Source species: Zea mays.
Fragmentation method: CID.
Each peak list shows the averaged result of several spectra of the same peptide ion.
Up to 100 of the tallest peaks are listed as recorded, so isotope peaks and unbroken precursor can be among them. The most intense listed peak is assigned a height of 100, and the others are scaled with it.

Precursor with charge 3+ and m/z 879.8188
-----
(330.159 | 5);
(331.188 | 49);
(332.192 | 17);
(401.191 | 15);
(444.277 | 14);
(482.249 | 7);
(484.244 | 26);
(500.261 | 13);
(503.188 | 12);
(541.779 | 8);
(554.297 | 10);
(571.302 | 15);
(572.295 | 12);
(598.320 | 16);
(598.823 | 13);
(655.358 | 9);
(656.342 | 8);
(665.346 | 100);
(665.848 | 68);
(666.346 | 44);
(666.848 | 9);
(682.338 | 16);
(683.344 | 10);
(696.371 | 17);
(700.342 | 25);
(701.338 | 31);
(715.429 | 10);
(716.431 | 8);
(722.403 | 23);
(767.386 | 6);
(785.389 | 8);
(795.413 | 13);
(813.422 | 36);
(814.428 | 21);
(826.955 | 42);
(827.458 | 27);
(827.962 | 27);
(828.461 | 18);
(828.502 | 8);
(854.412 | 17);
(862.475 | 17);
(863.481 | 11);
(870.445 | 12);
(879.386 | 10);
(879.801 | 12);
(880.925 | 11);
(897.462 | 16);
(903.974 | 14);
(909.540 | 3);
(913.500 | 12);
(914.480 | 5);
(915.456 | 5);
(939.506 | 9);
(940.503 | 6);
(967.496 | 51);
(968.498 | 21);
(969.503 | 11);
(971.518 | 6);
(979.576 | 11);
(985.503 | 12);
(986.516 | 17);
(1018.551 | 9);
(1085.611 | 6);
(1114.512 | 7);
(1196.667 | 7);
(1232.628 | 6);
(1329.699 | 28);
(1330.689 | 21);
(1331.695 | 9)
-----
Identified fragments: y3 at 331.188, y4 at 444.277, y7 at 715.429, y8 at 828.502, y10 at 1085.611, y11 at 1232.628, y12 at 1329.699, y12²⁺ at 665.346, y15²⁺ at 826.955, y16²⁺ at 862.475, b3 at 330.159, b4 at 401.191, b5 at 500.261, b6 at 571.302, b7 at 700.342, b8 at 813.422, b9 at 914.480, b10 at 985.503, y9-NH3 at 939.506, y12-H2O²⁺ at 656.342, y17-H2O²⁺ at 903.974, b5-H2O at 482.249, b7-H2O at 682.338, b8-H2O at 795.413, b10-H2O at 967.496, prec³⁺ at 879.801, y3+i at 332.192, y12²⁺+i at 665.848, y12²⁺+2i at 666.346, y12²⁺+3i at 666.848, b7-H2O+i at 683.344, y7+i at 716.431, b8+i at 814.428, y15²⁺+i at 827.458, y15²⁺+2i at 827.962, y15²⁺+3i at 828.461, y9-NH3+i at 940.503, b10-H2O+i at 968.498, b10-H2O+2i at 969.503, y12+i at 1330.689, y12+2i at 1331.695
Best candidate: TVEAVAEITAPLLPM(ox)EQLLSAIPSK, very strong
Modifications: oxidation on M15
Chemical formula: C118H201N27O38S
Calculated mass: 2636.4347 Da